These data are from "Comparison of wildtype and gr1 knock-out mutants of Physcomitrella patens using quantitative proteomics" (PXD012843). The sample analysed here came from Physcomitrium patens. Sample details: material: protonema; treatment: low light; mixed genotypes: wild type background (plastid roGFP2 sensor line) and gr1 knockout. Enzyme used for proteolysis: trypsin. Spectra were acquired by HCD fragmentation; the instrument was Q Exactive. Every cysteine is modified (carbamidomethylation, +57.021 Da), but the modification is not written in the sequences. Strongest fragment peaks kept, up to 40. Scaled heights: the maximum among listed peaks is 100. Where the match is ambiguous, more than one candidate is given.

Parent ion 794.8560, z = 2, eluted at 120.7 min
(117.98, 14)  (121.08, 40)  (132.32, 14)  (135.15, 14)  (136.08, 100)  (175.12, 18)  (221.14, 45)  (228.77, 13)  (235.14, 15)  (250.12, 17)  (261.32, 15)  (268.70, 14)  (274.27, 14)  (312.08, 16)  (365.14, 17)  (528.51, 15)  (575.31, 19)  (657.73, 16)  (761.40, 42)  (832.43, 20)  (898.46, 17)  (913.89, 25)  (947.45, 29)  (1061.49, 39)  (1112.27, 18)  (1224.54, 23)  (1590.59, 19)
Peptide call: YSNYNDAWETGIR (very high, 99%)
Chemical formula: C70H97N19O24; Theoretical neutral mass: 1587.6954 Da; Explained intensity: 47%; Backbone bonds with an ion: 7 of 12; Protein match: starch synthase (LOC112274762, A0A7I4FFL8); Species: Physcomitrium patens
Ions assigned:
(117.98, 14) [unknown]  (121.08, 40) [unknown]  (132.32, 14) [unknown]  (135.15, 14) [unknown]  (136.08, 100) [Imm-Y]  (175.12, 18) [y1]  (221.14, 45) [unknown]  (228.77, 13) [unknown]  (235.14, 15) [unknown]  (250.12, 17) [unknown]  (261.32, 15) [unknown]  (268.70, 14) [unknown]  (274.27, 14) [unknown]  (312.08, 16) [unknown]  (365.14, 17) [b3]  (528.51, 15) [unknown]  (575.31, 19) [y5]  (657.73, 16) [unknown]  (761.40, 42) [y6]  (832.43, 20) [y7]  (898.46, 17) [unknown]  (913.89, 25) [unknown]  (947.45, 29) [y8]  (1061.49, 39) [y9]  (1112.27, 18) [unknown]  (1224.54, 23) [y10]  (1590.59, 19) [unknown]